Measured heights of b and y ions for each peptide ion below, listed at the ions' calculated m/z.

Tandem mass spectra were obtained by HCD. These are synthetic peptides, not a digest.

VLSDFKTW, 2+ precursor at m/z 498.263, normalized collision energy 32
896.451   20% (y7); 791.430   5% (b7); 783.367   100% (y6); 696.335   15% (y5); 581.308   48% (y4)
434.240   41% (y3); 306.145   28% (y2); 213.160   71% (b2); 205.097   14% (y1)

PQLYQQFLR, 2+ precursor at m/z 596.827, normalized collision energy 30
1095.595   25% (y8); 967.536   100% (y7); 905.452   1% (b7); 854.452   59% (y6); 758.383   2% (b6)
691.389   23% (y5); 630.325   2% (b5); 563.330   13% (y4); 548.301   2% (y8++); 502.266   4% (b4)
435.271   7% (y3); 339.203   23% (b3); 288.203   4% (y2); 226.119   73% (b2); 175.119   9% (y1)

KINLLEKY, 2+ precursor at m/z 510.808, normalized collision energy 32
892.514   36% (y7); 839.535   18% (b7); 779.430   64% (y6); 711.440   64% (b6); 665.387   14% (y5)
582.397   36% (b5); 552.303   23% (y4); 469.313   32% (b4); 439.219   27% (y3); 356.229   23% (b3)
310.176   100% (y2); 242.186   23% (b2); 182.081   82% (y1)

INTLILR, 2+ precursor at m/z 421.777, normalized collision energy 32
729.462   96% (y6); 615.419   100% (y5); 514.371   36% (y4); 442.266   4% (b4); 401.287   52% (y3)
329.182   12% (b3); 288.203   20% (y2); 257.689   1% (y4++); 228.134   25% (b2); 175.119   31% (y1)

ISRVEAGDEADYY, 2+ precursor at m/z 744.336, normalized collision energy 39
1143.528   98% (b11); 1028.501   8% (b10); 957.464   37% (b9); 828.421   100% (b8); 713.394   12% (b7)
656.373   14% (b6); 585.336   32% (b5); 479.235   3% (b9++); 456.293   4% (b4); 414.714   5% (b8++)
357.224   21% (b3); 345.145   16% (y2); 201.123   6% (b2); 182.081   31% (y1)

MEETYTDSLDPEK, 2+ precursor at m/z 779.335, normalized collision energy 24
1426.622   17% (y12); 1411.557   2% (b12); 1297.579   84% (y11); 1185.462   13% (b10); 1168.537   66% (y10)
1070.435   3% (b9); 1067.489   76% (y9); 957.351   2% (b8); 904.426   100% (y8); 870.319   3% (b7)
803.378   33% (y7); 755.292   5% (b6); 713.815   6% (y12++); 688.351   20% (y6); 654.244   11% (b5)
649.293   6% (y11++); 601.319   7% (y5); 584.772   1% (y10++); 534.248   3% (y9++); 491.181   29% (b4)
488.235   24% (y4); 390.133   43% (b3); 373.208   68% (y3); 276.155   3% (y2); 261.090   87% (b2)
147.113   6% (y1)

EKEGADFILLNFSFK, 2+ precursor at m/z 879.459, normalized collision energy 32
1500.773   68% (y13); 1464.737   8% (b13); 1371.731   68% (y12); 1314.709   23% (y11); 1243.672   53% (y10)
1230.636   8% (b11); 1128.645   58% (y9); 1116.594   10% (b10); 1003.509   15% (b9); 981.577   48% (y8)
890.425   16% (b8); 868.493   100% (y7); 814.938   32% (y14++); 806.406   3% (b14++); 777.341   10% (b7)
755.409   71% (y6); 642.325   84% (y5); 630.273   23% (b6); 528.282   44% (y4); 515.246   13% (b5)
444.209   11% (b4); 387.187   60% (b3); 381.213   48% (y3); 294.181   44% (y2); 258.145   35% (b2)
147.113   31% (y1)

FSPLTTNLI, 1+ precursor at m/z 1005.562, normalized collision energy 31
874.467   39% (b8); 771.461   100% (y7); 761.383   23% (b7); 647.340   10% (b6); 561.324   10% (y5)
546.292   29% (b5); 460.277   10% (y4); 445.245   26% (b4); 359.229   10% (y3); 332.160   13% (b3)
245.186   10% (y2); 235.108   11% (b2)

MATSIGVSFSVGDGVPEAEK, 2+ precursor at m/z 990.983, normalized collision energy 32
1590.801   1% (y16); 1477.717   13% (y15); 1420.695   3% (y14); 1321.627   18% (y13); 1234.595   7% (y12)
1087.527   11% (y11); 1000.495   6% (y10); 901.426   17% (y9); 844.405   4% (y8); 729.378   18% (y7)
672.356   3% (y6); 660.339   1% (b7); 573.288   100% (y5); 561.270   2% (b6); 504.249   1% (b5)
391.165   4% (b4); 347.193   11% (y3); 304.133   8% (b3); 276.155   2% (y2); 203.085   8% (b2)
147.113   2% (y1)